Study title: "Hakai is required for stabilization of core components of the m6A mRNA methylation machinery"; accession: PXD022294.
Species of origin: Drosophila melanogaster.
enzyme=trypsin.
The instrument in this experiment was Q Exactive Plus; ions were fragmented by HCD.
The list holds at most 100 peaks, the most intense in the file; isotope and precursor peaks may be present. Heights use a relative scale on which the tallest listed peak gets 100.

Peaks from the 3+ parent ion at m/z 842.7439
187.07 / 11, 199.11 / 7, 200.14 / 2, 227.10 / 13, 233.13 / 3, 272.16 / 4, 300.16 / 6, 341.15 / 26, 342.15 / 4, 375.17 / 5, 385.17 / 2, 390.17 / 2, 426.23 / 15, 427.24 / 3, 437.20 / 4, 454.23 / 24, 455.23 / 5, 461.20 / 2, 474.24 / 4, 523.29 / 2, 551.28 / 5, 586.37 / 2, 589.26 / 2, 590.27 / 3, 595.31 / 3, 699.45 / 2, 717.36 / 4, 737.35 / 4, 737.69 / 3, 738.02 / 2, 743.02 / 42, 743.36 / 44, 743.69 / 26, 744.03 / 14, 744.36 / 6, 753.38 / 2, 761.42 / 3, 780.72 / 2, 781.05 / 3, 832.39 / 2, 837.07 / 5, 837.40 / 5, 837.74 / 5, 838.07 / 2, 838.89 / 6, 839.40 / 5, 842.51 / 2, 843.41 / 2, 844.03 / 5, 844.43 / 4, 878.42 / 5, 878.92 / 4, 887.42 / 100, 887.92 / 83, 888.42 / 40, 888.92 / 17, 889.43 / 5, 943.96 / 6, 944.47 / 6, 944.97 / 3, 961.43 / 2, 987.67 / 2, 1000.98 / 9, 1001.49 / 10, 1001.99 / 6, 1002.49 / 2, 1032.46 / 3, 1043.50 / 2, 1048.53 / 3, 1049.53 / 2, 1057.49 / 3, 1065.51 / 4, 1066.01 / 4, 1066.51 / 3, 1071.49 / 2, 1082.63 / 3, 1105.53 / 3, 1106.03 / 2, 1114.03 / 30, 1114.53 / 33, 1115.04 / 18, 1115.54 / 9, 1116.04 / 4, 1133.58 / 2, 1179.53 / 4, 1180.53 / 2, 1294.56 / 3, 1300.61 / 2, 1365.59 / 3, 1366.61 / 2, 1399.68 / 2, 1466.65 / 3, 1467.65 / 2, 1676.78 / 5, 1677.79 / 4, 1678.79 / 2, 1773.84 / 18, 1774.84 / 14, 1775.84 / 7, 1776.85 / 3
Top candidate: DAIPENLPPLTADFAEDKDVC(nem)K
ID confidence: high, 99%
PTMs: N-ethylmaleimide on C21 | Theoretical neutral mass: 2525.1996 Da | Precursor error: +4.1 ppm | Matched intensity: 87% | Bonds covered: 18 of 21 | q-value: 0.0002 | Protein match: Albumin (ALB, P02769) | Protein positions: 319-340 | Organism: Bos taurus
Ions assigned:
b2+: 187.07
int(PE-CO): 199.11
int(PE): 227.10
a3+: 272.16
b3+: 300.16
int(PEN): 341.15
int(PEN) 13C: 342.15
y2+: 375.17
int(IPEN): 454.23
int(IPEN) 13C: 455.23
y3+: 474.24
int(PENLP): 551.28
y4+: 589.26
y9++: 590.27
int(PPLTAD): 595.31
y5+: 717.36
y19+++: 743.02
y19+++ 13C: 743.36
y19+++ 13C2: 743.69
y19+++ 13C3: 744.03
b7+: 753.38
y20+++: 780.72
y20+++ 13C: 781.05
y6+: 832.39
parent-NH3+++: 837.07
parent-NH3+++ 13C: 837.40
parent-NH3+++ 13C2: 837.74
parent-NH3+++ 13C3: 838.07
y14++: 838.89
y14++ 13C: 839.40
y15-H2O++: 878.42
y15-H2O++ 13C: 878.92
y15++: 887.42
y15++ 13C: 887.92
y15++ 13C2: 888.42
y15++ 13C3: 888.92
y16++: 943.96
y16++ 13C: 944.47
y16++ 13C2: 944.97
y7+: 961.43
y17++: 1000.98
y17++ 13C: 1001.49
y17++ 13C2: 1001.99
y17++ 13C3: 1002.49
y8+: 1032.46
y18++: 1065.51
y18++ 13C: 1066.01
y18++ 13C2: 1066.51
y19++: 1114.03
y19++ 13C: 1114.53
y19++ 13C2: 1115.04
y19++ 13C3: 1115.54
y9+: 1179.53
y9+ 13C: 1180.53
y10+: 1294.56
y11+: 1365.59
y11+ 13C: 1366.61
y12+: 1466.65
y12+ 13C: 1467.65
y14+: 1676.78
y14+ 13C: 1677.79
y14+ 13C2: 1678.79
y15+: 1773.84
y15+ 13C: 1774.84
y15+ 13C2: 1775.84
y15+ 13C3: 1776.85